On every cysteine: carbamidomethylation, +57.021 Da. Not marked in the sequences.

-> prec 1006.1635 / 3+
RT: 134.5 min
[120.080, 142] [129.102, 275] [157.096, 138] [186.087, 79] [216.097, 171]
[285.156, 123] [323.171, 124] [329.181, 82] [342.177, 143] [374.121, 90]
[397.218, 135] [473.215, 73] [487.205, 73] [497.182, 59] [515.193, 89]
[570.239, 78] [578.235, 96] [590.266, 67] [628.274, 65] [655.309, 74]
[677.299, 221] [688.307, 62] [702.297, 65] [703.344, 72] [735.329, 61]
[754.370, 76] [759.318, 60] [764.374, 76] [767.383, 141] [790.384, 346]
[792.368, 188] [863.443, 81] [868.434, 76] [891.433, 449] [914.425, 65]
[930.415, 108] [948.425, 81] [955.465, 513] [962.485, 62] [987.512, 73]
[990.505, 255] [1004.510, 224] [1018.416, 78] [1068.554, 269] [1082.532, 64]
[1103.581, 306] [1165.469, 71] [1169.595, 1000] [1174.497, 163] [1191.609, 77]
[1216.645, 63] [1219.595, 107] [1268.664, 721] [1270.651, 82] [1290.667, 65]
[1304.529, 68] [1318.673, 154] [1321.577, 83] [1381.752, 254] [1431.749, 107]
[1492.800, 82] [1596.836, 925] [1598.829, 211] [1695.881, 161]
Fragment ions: y6 at 767.383 | y7 +T at 868.434 | y8 +S at 955.465 | y9 +L at 1068.554 | y10 +T at 1169.595 | y11 +V at 1268.664 | y12 +L at 1381.752 | y14 +SQ at 1596.836 | y15 +V at 1695.881 | b2 +GV at 157.096 | b3 +Q at 285.156 | b4 +G at 342.177 | b5 +M at 473.215 | b7 +NT at 688.307 | b11 at 1174.497 | b12 +F at 1321.577 | y13-17 at 1492.800 | b6-17 at 570.239 | b12-17 at 1304.529 | a2 at 129.102 | QG internal at 186.087 | NT internal at 216.097 | NTL internal at 329.181 | EED internal at 374.121 | LEED internal at 487.205 | F immonium at 120.080
Rank 1: GVQGMNTLEEDFVSQLVTLSTHDHVLF
Confidence in the match: 99%
Alternative assignments: none found
PTMs: none
Formula: C133H206N34O44S
Calculated monoisotopic mass: 3015.4648 Da

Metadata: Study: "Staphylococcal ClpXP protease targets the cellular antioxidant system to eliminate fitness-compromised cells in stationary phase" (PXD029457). Sample species: Staphylococcus aureus. The study asks how Staphylococcus aureus maintains population fitness in stationary phase after growth with excess glucose, proposing that acetate-induced protein damage triggers ClpXP-dependent cell death by degrading antioxidant capacity. Proteomes of a clpP mutant and wild type were compared in stationary phase, with three biological replicates per group. The proteins underwent trypsin digestion. Acquisition instrument: Orbitrap Fusion Lumos.